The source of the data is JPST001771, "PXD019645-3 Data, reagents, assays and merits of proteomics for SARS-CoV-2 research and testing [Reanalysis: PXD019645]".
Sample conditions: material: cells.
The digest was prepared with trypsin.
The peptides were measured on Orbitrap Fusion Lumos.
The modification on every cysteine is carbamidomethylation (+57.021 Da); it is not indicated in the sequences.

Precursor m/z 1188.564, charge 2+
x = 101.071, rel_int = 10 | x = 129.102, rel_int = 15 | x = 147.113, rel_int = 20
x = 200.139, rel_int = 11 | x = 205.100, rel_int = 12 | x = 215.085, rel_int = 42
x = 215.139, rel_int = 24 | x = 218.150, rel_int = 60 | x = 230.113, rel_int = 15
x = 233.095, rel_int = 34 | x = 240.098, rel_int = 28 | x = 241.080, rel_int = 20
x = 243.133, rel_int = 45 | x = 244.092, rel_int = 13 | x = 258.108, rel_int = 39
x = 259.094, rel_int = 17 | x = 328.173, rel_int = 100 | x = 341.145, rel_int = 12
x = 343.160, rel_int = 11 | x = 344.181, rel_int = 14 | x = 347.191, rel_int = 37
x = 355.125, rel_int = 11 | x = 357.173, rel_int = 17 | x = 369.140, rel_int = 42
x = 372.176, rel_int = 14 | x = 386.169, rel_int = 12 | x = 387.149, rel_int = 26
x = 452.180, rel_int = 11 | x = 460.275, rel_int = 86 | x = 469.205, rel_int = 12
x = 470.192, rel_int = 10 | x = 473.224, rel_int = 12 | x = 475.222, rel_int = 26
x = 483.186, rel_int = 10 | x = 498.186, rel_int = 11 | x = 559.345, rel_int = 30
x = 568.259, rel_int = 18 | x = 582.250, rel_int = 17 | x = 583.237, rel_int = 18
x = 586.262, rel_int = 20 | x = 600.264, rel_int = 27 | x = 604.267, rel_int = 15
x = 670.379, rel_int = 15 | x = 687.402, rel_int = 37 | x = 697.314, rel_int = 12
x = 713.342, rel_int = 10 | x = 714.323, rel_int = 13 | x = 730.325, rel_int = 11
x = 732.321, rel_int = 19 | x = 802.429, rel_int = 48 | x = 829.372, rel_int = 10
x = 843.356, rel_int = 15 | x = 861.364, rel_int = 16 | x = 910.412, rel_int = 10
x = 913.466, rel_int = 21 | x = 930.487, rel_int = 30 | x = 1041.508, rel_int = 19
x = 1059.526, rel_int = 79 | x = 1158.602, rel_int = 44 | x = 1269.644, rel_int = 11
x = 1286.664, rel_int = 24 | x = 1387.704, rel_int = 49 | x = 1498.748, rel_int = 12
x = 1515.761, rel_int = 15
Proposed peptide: MTLEEQEQTQVEQDQVLEAK (confident)
Modifications: none | Formula: C98H162N26O40S | Matched intensity: 75% | Backbone bonds with an ion: 17 of 19 | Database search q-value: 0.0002
Fragment matches:
101.071 imm Q
129.102 y1-H2O
147.113 y1
200.139 y2-H2O
205.100 a2
215.085 b2-H2O
215.139 internal TL
218.150 y2
230.113 internal QT
233.095 b2
240.098 internal EQ-H2O
241.080 internal EE-H2O
243.133 internal LE
244.092 internal QD
258.108 internal EQ
259.094 internal EE
343.160 internal DQV
344.181 internal TLE
347.191 y3
369.140 internal EEQ-H2O
372.176 internal LEE
386.169 internal QEQ
387.149 internal EEQ
460.275 y4
473.224 internal TLEE
475.222 b4
559.345 y5
604.267 b5
670.379 y6-NH3
687.402 y6
732.321 b6
802.429 y7
843.356 b7-H2O
861.364 b7
913.466 y8-NH3
930.487 y8
1059.526 y9
1158.602 y10
1286.664 y11
1387.704 y12
1498.748 y13-NH3
1515.761 y13